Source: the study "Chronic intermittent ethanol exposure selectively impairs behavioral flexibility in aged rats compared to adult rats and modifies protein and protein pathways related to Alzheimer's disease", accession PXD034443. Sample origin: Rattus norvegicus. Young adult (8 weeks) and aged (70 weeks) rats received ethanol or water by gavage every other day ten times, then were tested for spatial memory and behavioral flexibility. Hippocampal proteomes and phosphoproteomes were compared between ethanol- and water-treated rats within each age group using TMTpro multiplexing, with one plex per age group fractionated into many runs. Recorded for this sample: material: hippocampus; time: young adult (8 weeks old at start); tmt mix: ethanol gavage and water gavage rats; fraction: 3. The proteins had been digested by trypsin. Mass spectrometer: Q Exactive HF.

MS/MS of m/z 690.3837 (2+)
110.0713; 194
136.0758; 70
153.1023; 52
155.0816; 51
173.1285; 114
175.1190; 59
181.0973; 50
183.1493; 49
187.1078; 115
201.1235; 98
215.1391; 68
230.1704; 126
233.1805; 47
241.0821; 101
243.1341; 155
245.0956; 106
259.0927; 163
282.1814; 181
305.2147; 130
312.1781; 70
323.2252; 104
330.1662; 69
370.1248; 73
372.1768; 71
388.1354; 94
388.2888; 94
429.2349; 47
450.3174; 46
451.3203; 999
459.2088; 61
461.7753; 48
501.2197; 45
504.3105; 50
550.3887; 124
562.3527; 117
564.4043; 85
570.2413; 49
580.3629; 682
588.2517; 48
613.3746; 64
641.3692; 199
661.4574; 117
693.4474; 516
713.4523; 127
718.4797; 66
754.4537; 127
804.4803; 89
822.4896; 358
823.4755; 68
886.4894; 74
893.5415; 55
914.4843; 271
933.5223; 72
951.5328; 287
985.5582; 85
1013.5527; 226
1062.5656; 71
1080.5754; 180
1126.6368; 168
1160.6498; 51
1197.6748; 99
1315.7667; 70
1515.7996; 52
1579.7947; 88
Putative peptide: VSIEEELEK(+304.21)
Reliability: high
Mods: a TMTpro tag on K9; Mass error: +0.9 ppm; Explained intensity: 58%; Measured neutral mass: 1378.753 Da; Residues whose order the peaks leave open: V1-S2
Identified fragments: 173.1285 (int(SI-CO)) | 187.1078 (b2) | 201.1235 (int(SI)) | 215.1391 (int(IE-CO)) | 241.0821 (int(EE-H2O)) | 243.1341 (int(IE)) | 259.0927 (int(EE)) | 282.1814 (b3-H2O) | 305.2147 (cleaved tag) | 330.1662 (int(SIE)) | 370.1248 (int(EEE-H2O)) | 372.1768 (int(IEE)) | 388.1354 (int(EEE)) | 429.2349 (b4) | 451.3203 (y1) | 459.2088 (int(SIEE)) | 501.2197 (int(IEEE)) | 562.3527 (y2-H2O) | 580.3629 (y2) | 693.4474 (y3) | 804.4803 (y4-H2O) | 822.4896 (y4) | 933.5223 (y5-H2O) | 951.5328 (y5) | 1062.5656 (y6-H2O) | 1080.5754 (y6)